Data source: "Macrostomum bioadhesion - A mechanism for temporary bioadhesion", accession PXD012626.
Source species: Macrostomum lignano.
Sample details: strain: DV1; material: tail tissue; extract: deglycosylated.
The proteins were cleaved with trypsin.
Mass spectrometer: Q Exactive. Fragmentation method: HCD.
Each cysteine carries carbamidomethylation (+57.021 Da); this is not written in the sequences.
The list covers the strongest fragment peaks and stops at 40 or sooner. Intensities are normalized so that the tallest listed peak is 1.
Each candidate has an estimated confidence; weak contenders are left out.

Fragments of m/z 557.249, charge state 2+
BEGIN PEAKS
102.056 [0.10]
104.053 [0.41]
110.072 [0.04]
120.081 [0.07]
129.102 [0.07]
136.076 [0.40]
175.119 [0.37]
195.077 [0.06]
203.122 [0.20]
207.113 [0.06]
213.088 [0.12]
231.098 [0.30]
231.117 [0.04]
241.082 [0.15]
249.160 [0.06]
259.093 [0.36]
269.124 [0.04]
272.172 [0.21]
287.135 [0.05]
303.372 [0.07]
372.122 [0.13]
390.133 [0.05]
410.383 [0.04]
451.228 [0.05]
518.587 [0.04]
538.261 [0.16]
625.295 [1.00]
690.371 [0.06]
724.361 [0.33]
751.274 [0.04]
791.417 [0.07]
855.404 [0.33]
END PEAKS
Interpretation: EEMVSSFER
Confidence in the match: secure, 99%
Modified residues: none; Matched intensity: 75%; Cleavages seen: 6 of 8; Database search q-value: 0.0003; Observed mass: 1112.483 Da; Residues the ladder does not order: F7-E8
Annotated peaks: 102.06 -> a1, 104.05 -> Imm-M, 120.08 -> Imm-F, 175.12 -> y1, 203.12 -> internal-MV-CO, 231.10 -> a2, 231.12 -> internal-MV, 241.08 -> b2-H2O, 259.09 -> b2, 287.14 -> y2-NH3, 372.12 -> b3-H2O, 390.13 -> b3, 451.23 -> y3, 538.26 -> y4, 625.30 -> y5, 724.36 -> y6, 855.40 -> y7